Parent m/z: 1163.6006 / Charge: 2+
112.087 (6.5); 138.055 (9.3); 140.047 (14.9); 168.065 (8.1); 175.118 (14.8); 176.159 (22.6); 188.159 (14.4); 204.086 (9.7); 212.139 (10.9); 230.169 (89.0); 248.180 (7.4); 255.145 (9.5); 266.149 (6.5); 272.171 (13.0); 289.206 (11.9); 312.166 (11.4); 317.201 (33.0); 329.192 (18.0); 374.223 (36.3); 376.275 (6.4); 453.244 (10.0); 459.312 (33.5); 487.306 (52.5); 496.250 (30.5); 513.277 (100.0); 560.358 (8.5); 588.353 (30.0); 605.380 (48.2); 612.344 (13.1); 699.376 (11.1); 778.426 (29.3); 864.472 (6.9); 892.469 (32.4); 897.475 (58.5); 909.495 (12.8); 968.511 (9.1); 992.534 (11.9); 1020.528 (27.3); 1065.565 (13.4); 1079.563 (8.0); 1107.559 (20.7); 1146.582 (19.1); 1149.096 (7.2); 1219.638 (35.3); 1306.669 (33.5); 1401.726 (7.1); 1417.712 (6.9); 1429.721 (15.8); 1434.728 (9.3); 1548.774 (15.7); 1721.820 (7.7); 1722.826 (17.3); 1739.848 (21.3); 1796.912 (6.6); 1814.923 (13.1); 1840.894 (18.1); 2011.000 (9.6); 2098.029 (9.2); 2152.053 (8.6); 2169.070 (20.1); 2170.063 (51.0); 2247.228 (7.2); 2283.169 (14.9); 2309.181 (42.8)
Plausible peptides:
#1 (tmt)-SGLTW(kyn)NQSGPPAPTSVPSGPR (0.90)
Modifications: a TMT 6/10/11-plex tag on the N-terminus and oxidation to kynurenine on W5 | Elemental formula: C98[13C]4H161N28[15N]O33 | Theoretical neutral mass: 2325.1916 Da | Error: -2.1 ppm | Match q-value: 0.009 | From protein: Adenylyl cyclase-associated protein (NEMVEDRAFT_v1g161560, A7RQH5) | Location: 199-219 | Protein's organism: Nematostella vectensis | Neutral mass: 2325.187 Da
Labelled peaks: 513.28 y5 | 230.17 intact tag | 897.48 y9 | 487.31 b3 | 374.22 b2 | 1219.64 y13 | 459.31 a3 | 1306.67 y14 | 317.20 b1 | 892.47 b6 | 496.25 y5-NH3 | 588.35 b4 | 778.43 b5 | 1020.53 b7 | 1107.56 b8 | 329.19 y3 | 1429.72 b12 | 1548.77 y16 | 175.12 y1 | 1065.57 y11 | 612.34 y6 | 272.17 y2 | 992.53 a7 | 289.21 a1 | 312.17 y3-NH3 | 699.38 y7 | 255.15 y2-NH3 | 1434.73 y15 | 968.51 y10 | 560.36 a4 | 1079.56 a8 | 1721.82 y17-NH3 | 1401.73 a12 | 864.47 a6 | 1417.71 y15-NH3 | 112.09 imm. R-NH3 | 266.15 internal PPA

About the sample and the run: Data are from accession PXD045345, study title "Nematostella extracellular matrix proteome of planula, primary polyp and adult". Biological source: Nematostella vectensis. Recorded for this sample: material: decellularized mesoglea (extracellular matrix). Proteins were subjected to digestion with trypsin. MS/MS acquired on Q Exactive.